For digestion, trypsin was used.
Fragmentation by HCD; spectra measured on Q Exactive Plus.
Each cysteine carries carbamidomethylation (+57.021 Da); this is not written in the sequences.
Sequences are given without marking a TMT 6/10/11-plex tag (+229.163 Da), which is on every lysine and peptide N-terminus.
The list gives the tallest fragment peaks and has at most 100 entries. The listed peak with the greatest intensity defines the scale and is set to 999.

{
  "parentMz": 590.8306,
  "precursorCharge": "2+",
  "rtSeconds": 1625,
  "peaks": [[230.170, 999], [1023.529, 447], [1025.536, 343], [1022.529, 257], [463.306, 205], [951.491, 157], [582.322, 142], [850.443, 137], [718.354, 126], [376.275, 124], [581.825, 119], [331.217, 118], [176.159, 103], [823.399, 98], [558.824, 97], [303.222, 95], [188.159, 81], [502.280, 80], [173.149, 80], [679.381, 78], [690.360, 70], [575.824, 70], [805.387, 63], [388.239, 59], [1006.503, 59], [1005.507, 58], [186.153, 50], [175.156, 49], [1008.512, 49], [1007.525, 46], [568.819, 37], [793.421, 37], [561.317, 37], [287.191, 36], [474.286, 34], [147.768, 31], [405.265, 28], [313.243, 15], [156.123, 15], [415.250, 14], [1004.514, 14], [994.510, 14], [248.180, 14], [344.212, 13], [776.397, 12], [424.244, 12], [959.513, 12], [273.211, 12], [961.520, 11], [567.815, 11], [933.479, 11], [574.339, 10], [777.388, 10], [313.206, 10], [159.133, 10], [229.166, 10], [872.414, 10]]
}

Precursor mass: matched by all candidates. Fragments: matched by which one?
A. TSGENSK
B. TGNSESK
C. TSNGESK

The answer is B. How many b and y ions match? 6 for A, 10 for B and 6 for C.

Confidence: very high
Assignments: {"230.17": "tag ion", "303.22": "a1", "331.22": "b1", "376.28": "y1", "388.24": "b2", "463.31": "y2", "474.29": "a3", "502.28": "b3", "574.34": "y3-H2O", "581.83": "precursor-H2O²⁺", "582.32": "precursor-NH3²⁺", "679.38": "y4", "690.36": "a5", "718.35": "b5", "776.40": "y5-NH3", "777.39": "a6", "793.42": "y5", "805.39": "b6", "850.44": "y6"}